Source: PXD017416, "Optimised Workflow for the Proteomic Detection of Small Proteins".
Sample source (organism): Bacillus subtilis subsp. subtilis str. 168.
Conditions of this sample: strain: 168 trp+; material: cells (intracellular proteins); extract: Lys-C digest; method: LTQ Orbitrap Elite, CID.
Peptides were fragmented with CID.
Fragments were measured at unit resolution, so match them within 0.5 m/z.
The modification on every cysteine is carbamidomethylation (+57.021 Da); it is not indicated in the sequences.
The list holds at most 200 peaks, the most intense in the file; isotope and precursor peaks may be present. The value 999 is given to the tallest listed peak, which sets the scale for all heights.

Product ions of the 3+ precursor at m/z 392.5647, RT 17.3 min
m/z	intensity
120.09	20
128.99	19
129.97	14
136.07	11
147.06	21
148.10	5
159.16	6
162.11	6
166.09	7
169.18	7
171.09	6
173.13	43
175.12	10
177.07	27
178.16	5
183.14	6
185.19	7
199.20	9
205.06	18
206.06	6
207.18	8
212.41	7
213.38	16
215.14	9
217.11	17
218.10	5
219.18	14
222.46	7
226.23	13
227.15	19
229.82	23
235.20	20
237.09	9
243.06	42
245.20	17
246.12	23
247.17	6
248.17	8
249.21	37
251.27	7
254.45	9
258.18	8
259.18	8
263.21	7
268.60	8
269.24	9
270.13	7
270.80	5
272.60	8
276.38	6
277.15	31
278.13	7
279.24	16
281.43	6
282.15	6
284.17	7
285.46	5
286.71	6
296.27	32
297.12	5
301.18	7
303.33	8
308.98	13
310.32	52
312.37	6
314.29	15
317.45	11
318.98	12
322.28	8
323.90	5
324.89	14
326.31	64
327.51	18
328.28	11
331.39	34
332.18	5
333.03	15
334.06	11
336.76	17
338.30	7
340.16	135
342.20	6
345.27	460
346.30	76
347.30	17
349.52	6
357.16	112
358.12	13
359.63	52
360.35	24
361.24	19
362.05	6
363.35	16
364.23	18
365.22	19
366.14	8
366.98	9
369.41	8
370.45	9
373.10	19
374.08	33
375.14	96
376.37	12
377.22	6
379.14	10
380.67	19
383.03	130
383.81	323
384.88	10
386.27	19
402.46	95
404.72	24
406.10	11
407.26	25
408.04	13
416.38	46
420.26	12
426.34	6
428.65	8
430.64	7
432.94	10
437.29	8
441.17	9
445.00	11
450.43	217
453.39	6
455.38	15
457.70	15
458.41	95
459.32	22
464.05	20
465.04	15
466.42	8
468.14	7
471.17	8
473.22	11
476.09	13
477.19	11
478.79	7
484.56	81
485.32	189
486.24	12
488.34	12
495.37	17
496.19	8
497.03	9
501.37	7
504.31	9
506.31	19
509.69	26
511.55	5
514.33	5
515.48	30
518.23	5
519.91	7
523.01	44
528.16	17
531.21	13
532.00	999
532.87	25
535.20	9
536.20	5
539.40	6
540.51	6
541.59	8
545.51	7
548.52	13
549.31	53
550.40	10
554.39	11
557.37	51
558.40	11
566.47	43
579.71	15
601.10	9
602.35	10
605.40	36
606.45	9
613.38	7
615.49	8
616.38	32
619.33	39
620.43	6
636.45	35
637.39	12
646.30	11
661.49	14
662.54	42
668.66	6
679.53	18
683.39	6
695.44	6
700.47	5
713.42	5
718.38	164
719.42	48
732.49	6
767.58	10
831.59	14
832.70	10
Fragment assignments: 147.06 (y1 +K); 345.27 (y3 +PT); 458.41 (y4 +L); 557.37 (y5 +V); 450.43 (y8++ +RGE); 532.00 (y9++ +Y); 277.15 (b2 +IY); 619.33 (b5 +RGE); 310.32 (b5++); 718.38 (b6 +V); 515.48 (b9++ +LPT); 249.21 (a2); 459.32 (y4 M+1); 558.40 (y5 M+1); 620.43 (b5 M+1); 719.42 (b6 M+1)
Potential peptides:
* IYRGEVLPTK [confident, 99%]
Modifications: none
Formula: C54H90N14O15
Monoisotopic mass: 1174.6710 Da
Share of listed intensity explained: 39%
Bond coverage: 6 of 9
Protein's organism: Bacillus subtilis
Neutral mass: 1174.672 Da